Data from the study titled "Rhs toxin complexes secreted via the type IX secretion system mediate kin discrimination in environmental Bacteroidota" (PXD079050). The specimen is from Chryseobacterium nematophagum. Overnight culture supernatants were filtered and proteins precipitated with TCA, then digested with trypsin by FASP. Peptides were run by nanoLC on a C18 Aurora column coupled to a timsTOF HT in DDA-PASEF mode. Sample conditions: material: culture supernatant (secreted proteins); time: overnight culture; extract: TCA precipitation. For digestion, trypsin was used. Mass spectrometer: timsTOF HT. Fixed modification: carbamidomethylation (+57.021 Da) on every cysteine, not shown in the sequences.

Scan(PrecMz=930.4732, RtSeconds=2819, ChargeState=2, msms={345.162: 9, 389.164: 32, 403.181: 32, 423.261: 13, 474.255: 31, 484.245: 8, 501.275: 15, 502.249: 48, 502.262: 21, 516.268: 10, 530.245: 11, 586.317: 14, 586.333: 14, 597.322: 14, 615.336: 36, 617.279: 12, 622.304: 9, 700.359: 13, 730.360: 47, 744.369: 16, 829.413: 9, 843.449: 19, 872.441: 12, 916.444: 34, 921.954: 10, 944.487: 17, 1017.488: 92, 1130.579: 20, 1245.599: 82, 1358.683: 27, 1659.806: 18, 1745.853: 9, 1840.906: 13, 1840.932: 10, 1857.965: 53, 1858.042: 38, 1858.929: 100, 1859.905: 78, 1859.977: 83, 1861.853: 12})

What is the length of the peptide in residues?
Its length is 16 residues.

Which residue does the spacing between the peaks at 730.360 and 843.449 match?
Observed difference: 113.089. Matching residue: leucine or isoleucine (L/I). Residue mass: 113.084.

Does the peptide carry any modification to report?
No reportable modification.

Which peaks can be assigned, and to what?
1017.488 y8+
1245.599 y10+
502.249 b5+
730.360 b7+
615.336 b6+
916.444 y7+
389.164 int(SSDV)
403.181 b4+
474.255 a5+
1358.683 y11+
1130.579 y9+
843.449 b8+
1659.806 y14+
944.487 b9+
597.322 b6-H2O+
586.317 y4+
700.359 y5+
423.261 y3+
921.954 parent-NH3++
829.413 y6+
484.245 b5-H2O+

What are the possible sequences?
{"ISSDVIDITSENYYLK": "99%"}

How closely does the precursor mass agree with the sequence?
From the calculated m/z, 930.4673, an error of +6.4 ppm follows.

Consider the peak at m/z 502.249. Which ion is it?
Ion b5+ is the peak at m/z 502.249: the first 5 residues (ISSDV), charge 1+.

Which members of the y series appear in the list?
y3, y4, y5, y6, y7, y8, y9, y10, y11 and y14.

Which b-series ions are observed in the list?
b4, b5, b6, b7, b8 and b9.